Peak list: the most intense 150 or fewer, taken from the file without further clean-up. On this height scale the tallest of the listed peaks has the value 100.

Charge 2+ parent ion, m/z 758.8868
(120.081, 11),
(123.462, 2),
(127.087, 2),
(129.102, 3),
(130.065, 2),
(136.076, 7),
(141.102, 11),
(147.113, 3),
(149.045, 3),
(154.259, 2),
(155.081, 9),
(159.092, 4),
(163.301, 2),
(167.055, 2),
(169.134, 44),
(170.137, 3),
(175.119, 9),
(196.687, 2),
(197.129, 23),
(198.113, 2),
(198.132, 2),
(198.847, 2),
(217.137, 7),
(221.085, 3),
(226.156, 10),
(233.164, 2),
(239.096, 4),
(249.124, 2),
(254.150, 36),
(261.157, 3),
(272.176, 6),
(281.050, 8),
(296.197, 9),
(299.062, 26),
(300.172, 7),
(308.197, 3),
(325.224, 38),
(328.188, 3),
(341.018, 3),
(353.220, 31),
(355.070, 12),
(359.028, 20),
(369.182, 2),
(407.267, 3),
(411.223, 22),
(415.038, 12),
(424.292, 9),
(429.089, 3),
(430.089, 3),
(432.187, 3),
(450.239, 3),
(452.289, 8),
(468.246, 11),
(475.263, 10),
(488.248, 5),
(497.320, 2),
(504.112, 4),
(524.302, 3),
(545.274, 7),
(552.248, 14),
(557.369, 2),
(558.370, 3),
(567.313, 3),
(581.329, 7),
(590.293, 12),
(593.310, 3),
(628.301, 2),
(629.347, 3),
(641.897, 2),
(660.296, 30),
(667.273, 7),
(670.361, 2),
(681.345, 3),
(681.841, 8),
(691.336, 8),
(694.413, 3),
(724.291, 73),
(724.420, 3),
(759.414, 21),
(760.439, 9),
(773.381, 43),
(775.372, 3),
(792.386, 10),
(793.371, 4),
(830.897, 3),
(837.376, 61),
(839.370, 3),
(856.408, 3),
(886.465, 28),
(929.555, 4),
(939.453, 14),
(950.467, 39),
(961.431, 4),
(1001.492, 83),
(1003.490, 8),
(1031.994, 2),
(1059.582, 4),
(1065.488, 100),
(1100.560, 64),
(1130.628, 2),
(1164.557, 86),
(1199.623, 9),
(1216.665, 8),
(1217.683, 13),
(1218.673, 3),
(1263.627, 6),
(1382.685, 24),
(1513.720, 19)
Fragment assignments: [(129.102, "a2"), (175.119, "y1"), (226.156, "a3"), (254.150, "b3"), (296.197, "internal PVV"), (325.224, "a4"), (328.188, "internal VDI"), (353.220, "b4"), (411.223, "internal PVVD"), (424.292, "a5"), (452.289, "b5"), (488.248, "y4-CH4SO"), (552.248, "y4"), (567.313, "b6"), (660.296, "y6-CH4SO"), (667.273, "y5"), (724.291, "y6"), (773.381, "y7-CH4SO"), (837.376, "y7"), (886.465, "y8-CH4SO"), (950.467, "y8"), (1001.492, "y9-CH4SO"), (1065.488, "y9"), (1100.560, "y10-CH4SO"), (1164.557, "y10"), (1199.623, "y11-CH4SO"), (1263.627, "y11")]
Best candidate: VGPVVDILGDEM(ox)TR (confidence 99%)
Molecular formula: C64H109N17O23S
Theoretical neutral mass: 1515.7603 Da
Intensity explained: 61%
Bond coverage: 9 of 13
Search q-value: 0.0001
Protein: Isocitrate dehydrogenase [NADP] (LOC113504438, A0A7E5WQ99)
Order not shown by the fragments: V1-P3, E11-T13

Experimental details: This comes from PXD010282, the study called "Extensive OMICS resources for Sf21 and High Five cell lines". The study's record names Spodoptera frugiperda and Trichoplusia ni. Proteins were digested with trypsin. The peak lists were processed by MaxQuant, which moves fragments of known charge to their 1+ m/z.